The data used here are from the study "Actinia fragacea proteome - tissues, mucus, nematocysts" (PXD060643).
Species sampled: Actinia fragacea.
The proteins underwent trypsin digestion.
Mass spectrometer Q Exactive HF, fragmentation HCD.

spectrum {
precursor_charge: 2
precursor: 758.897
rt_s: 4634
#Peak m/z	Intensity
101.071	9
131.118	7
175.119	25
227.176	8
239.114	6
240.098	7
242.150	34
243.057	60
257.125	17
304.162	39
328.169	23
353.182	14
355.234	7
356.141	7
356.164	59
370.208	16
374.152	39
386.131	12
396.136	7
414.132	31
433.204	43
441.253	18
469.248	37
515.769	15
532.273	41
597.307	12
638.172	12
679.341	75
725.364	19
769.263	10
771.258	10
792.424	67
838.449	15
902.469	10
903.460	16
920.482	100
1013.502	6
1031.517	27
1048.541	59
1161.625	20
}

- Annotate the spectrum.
  y1 +R 175.119
y2 +E 304.162
y3 +E 433.204
y4 +V 532.273
y5 +F 679.341
y6 +L 792.424
y7 +Q 920.482
y8 +Q 1048.541
y9 +L 1161.625
b3 +(pyro)-QMI 356.164
b4 +L 469.248
b5 +Q 597.307
b6 +Q 725.364
b7 +L 838.449
y7-18 902.469
y7-17 903.460
y8-17 1031.517
y8-18^2 515.769
a3 328.169
a4 441.253
internal IL 227.176
internal LQ 242.150
internal QQ 257.125
internal ILQ 355.234
internal LQQ 370.208
imm Q 101.071

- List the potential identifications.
  #1 (pyro)-QMILQQLFVEER (99%)

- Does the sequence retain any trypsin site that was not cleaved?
  No, none.

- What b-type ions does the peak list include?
  b3, b4, b5, b6 and b7.